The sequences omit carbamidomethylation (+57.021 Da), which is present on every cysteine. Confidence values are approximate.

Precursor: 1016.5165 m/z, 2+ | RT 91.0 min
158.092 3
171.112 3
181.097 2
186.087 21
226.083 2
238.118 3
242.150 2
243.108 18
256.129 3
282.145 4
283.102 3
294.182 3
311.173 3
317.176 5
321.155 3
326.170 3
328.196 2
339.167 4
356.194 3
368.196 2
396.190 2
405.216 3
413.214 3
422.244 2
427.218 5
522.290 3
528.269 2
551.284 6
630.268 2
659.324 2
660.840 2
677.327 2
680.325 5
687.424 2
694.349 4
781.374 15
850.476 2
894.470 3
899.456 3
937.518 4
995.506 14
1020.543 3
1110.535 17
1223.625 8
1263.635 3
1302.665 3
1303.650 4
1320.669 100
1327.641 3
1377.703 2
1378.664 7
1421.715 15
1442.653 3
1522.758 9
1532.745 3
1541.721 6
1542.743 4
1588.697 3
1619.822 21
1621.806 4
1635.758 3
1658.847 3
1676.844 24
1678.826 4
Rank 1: NAGLGPTTPIDTITEEQFK - 99%
Modifications: none; Calculated monoisotopic mass: 2031.0161 Da; Precursor error: +1.2 ppm; Matched intensity: 78%; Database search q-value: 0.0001; Measured neutral mass: 2031.018 Da; Cleavage: one end was not made by the enzyme
What each peak is:
m/z 294.18: y2
m/z 422.24: y3
m/z 551.28: y4
m/z 680.33: y5
m/z 781.37: y6
m/z 995.51: y8
m/z 1110.54: y9
m/z 1223.63: y10
m/z 1320.67: y11
m/z 660.84: y11++
m/z 1421.72: y12
m/z 1522.76: y13
m/z 1619.82: y14
m/z 1676.84: y15
m/z 186.09: b2
m/z 243.11: b3
m/z 356.19: b4
m/z 413.21: b5
m/z 405.22: y3-NH3
m/z 1302.67: y11-H2O
m/z 1303.65: y11-NH3
m/z 1658.85: y15-H2O
m/z 226.08: b3-NH3
m/z 339.17: b4-NH3
m/z 396.19: b5-NH3
m/z 694.35: b8-H2O
m/z 158.09: a2
m/z 328.20: a4
m/z 171.11: int. GL
m/z 238.12: int. GPT-H2O
m/z 242.15: int. AGL
m/z 256.13: int. GPT
m/z 326.17: int. PID
m/z 427.22: int. TPID

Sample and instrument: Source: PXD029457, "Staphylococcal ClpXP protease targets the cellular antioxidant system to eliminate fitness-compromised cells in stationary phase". Species of origin: Staphylococcus aureus. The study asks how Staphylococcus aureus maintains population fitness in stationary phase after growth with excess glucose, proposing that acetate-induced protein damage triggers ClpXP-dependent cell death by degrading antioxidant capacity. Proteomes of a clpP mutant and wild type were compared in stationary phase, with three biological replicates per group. Enzyme used for proteolysis: trypsin. Recorded on Orbitrap Fusion Lumos.